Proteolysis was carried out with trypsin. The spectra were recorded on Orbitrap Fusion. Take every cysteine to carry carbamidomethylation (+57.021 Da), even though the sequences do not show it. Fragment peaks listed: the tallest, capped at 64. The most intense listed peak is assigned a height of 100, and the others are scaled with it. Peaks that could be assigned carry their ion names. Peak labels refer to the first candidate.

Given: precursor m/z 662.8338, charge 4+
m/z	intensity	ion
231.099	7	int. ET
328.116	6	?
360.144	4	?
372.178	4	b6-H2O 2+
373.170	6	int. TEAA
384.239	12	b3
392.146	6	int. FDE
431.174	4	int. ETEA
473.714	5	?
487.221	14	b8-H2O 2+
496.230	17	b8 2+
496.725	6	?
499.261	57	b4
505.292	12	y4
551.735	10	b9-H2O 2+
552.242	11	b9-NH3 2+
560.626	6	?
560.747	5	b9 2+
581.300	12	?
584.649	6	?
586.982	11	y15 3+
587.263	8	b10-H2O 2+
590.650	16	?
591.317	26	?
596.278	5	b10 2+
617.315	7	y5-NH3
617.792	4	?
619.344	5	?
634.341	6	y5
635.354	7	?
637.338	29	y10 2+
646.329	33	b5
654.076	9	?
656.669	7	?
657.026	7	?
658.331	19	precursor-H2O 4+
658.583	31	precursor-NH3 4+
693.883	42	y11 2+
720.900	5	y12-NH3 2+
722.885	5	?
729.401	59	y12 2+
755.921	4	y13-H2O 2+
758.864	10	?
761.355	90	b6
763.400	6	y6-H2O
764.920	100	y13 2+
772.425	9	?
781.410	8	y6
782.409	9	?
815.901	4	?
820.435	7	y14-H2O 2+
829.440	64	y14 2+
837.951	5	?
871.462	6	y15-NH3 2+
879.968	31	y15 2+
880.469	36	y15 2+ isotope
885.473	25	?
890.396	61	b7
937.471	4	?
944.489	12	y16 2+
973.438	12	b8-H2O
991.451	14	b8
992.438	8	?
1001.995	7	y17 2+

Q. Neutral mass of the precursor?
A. It comes to 2647.306 Da, via (m/z − 1.00728) × 4.

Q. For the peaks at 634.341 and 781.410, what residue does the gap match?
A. The two peaks differ by 147.069; this matches phenylalanine (F), residue mass 147.068.

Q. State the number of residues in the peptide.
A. Number of residues: 22.

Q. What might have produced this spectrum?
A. RNIDFDETEAAILEHIFEETKK (very strong)

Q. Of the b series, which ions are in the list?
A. b3, b4, b5, b6, b7, b8, b9 and b10.

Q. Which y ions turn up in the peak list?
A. y4, y5, y6, y10, y11, y12, y13, y14, y15, y16 and y17.